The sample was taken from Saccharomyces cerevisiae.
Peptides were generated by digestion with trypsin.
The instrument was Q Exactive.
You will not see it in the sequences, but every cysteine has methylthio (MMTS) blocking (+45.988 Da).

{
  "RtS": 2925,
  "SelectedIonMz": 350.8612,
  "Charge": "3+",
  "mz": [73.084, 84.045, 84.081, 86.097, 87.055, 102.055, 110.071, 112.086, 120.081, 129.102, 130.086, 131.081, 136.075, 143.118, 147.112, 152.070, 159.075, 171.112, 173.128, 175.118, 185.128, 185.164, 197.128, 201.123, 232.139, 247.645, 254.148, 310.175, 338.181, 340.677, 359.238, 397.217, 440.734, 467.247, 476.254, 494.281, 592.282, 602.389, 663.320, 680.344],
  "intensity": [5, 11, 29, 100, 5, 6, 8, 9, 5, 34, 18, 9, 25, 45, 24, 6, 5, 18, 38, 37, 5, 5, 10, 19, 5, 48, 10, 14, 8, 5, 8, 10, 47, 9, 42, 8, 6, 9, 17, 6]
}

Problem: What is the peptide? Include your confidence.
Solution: VASLADYRR, probability 99%

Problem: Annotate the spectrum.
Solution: 86.097 immonium L/I | 112.086 immonium R-NH3 | 131.081 int. AS-CO | 136.075 immonium Y | 143.118 a2 | 159.075 int. AS | 171.112 b2 | 173.128 int. SL-CO | 175.118 y1 | 185.128 int. LA | 201.123 int. SL | 247.645 y3++ | 340.677 y5++ | 397.217 y6++ | 440.734 y7++ | 467.247 y8-H2O++ | 476.254 y8++ | 494.281 y3 | 592.282 y4-NH3 | 663.320 y5-NH3 | 680.344 y5